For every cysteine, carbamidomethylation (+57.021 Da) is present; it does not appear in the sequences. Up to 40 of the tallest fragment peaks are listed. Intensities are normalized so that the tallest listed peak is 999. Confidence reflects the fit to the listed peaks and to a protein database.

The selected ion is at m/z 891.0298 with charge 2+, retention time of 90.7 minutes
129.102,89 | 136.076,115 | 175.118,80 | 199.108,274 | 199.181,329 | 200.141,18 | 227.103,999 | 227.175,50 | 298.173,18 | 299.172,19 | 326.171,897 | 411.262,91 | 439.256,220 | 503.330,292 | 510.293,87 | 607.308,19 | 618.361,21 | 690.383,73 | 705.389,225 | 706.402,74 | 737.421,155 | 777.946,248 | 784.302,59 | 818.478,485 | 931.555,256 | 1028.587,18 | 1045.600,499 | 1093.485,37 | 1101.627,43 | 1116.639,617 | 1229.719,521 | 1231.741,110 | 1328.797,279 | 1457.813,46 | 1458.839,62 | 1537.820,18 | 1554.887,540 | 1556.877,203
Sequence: IIPEVLANILSDSLRK [99%]
Mods: none
Precursor error: -0.4 ppm
Neutral mass: 1780.045 Da
Fragment assignments: 129.10: y1-H2O | 199.11: internal-PE-CO | 199.18: a2 | 227.10: internal-PE | 227.18: b2 | 299.17: internal-LAN | 326.17: internal-PEV | 439.26: internal-IPEV | 503.33: y4 | 510.29: internal-PEVLA | 618.36: y5 | 705.39: y6 | 777.95: y14 2+ | 818.48: y7 | 931.56: y8 | 1045.60: y9 | 1116.64: y10 | 1229.72: y11 | 1328.80: y12 | 1554.89: y14

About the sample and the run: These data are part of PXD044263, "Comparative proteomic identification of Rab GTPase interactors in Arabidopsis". The sample is from Arabidopsis thaliana. Protease used: trypsin. MS/MS acquired on Q Exactive.